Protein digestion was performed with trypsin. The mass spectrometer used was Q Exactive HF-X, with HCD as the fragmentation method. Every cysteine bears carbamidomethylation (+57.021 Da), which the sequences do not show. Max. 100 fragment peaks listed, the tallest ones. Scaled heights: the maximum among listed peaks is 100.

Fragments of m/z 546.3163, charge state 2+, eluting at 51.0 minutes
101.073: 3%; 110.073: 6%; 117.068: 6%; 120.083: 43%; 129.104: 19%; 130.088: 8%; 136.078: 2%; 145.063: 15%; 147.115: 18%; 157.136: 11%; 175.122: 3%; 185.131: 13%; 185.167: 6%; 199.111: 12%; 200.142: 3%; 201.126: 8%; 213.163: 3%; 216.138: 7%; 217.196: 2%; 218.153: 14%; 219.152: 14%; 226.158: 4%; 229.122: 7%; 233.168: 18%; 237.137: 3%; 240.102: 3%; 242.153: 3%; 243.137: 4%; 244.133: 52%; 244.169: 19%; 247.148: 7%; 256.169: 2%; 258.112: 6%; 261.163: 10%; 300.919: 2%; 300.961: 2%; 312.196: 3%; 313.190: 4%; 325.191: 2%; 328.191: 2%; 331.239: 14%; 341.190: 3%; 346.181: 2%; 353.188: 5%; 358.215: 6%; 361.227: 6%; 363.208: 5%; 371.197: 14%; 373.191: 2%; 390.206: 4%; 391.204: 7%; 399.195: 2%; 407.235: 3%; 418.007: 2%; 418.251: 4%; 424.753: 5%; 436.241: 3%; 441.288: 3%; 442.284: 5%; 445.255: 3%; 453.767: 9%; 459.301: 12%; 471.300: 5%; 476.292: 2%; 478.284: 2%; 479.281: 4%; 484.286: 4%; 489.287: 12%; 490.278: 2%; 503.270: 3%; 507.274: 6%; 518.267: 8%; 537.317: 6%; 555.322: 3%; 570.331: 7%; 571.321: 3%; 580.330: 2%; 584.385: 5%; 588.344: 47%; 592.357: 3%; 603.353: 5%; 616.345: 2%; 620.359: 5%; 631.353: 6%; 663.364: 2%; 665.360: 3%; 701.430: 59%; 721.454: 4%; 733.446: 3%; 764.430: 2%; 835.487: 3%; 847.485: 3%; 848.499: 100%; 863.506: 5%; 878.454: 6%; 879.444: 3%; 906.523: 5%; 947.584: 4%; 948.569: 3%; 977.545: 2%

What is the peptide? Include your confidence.
SGVFLEQLAK
Certainty: very high, 99%

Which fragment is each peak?
y1: 147.115
y2: 218.153
y3: 331.239
y4: 459.301
y5: 588.344
y6: 701.430
y7: 848.499
y7(2+): 424.753
b2: 145.063
b3: 244.133
b4: 391.204
y1-H2O: 129.104
y1-NH3: 130.088
y2-H2O: 200.142
y2-NH3: 201.126
y4-H2O: 441.288
y5-H2O: 570.331
y5-NH3: 571.321
b4-H2O: 373.191
a2: 117.068
a3: 216.138
a4: 363.208
prec-H2O(2+): 537.317
int(LA-CO): 157.136
int(LA): 185.131
int(VF-CO): 219.152
int(FL-CO): 233.168
int(EQ-H2O): 240.102
int(QL): 242.153
int(LE): 243.137
int(VF): 247.148
int(EQ): 258.112
int(FL): 261.163
int(QLA): 313.190
int(LEQ-H2O): 353.188
int(LEQ): 371.197
int(FLE): 390.206
int(LEQL): 484.286
int(FLEQ): 518.267
immonium Q: 101.073
immonium F: 120.083

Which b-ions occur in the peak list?
b2, b3 and b4.

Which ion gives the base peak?
m/z: 848.499 | Ion: y7 | Description: the last 7 residues (FLEQLAK), charge 1+

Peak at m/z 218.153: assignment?
mz=218.153; ion=y2; description=the last 2 residues (AK), charge 1+

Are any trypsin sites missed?
Zero missed sites.